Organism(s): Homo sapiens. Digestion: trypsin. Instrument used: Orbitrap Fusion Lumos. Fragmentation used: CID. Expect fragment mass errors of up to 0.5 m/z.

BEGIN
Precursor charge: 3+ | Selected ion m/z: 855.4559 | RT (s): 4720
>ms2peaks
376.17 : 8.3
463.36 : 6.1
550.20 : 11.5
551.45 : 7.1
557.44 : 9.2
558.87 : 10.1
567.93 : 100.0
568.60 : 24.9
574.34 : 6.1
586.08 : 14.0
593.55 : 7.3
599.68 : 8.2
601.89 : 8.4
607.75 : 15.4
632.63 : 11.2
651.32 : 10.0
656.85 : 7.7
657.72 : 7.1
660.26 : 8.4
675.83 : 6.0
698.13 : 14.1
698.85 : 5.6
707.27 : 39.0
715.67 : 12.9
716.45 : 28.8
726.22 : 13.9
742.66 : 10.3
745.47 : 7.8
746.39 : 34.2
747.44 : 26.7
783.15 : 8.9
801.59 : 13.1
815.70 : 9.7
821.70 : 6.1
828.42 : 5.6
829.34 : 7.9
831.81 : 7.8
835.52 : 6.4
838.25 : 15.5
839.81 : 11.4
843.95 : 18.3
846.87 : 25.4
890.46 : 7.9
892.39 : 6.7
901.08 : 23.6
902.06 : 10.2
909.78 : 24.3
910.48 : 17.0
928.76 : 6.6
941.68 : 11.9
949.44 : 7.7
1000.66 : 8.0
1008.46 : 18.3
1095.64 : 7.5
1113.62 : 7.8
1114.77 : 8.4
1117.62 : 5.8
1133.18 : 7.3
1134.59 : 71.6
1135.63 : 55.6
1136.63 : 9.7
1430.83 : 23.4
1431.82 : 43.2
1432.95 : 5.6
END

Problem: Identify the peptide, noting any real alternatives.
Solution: EK[TMT6plex]EVDGLLTSEPM[Oxidation]GSPVSSK[TMT6plex]
Confidence: confident, 99%

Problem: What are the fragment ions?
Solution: 376.17 y1, 463.36 y2, 550.20 y3, 557.44 b8^2+, 567.93 y9^2+, 607.75 b9^2+, 632.63 y10^2+, 651.32 b10^2+, 675.83 y11^2+, 707.27 b11-H2O^2+ or b11-NH3^2+, 726.22 y12^2+, 746.39 y5, 783.15 y13^2+, 838.25 b13^2+, 839.81 y14^2+, 890.46 y7, 901.08 b15-H2O^2+, 909.78 b15^2+, 949.44 b16-H2O^2+, 1000.66 b7, 1008.46 b17^2+, 1113.62 b8, 1117.62 y9-NH3, 1134.59 y9, 1135.63 y9 isotope, 1430.83 b11

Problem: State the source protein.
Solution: Ataxin-2-like protein (ATXN2L, Q8WWM7), residues 580 to 599.

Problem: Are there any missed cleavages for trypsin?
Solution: 1 skipped, after K2.

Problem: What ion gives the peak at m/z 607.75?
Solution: The identity of the m/z 607.75 peak is b9^2+: the first 9 residues (EKEVDGLLT), charge 2+.

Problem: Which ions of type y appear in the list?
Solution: y1, y2, y3, y5, y7, y9, y10, y11, y12, y13 and y14.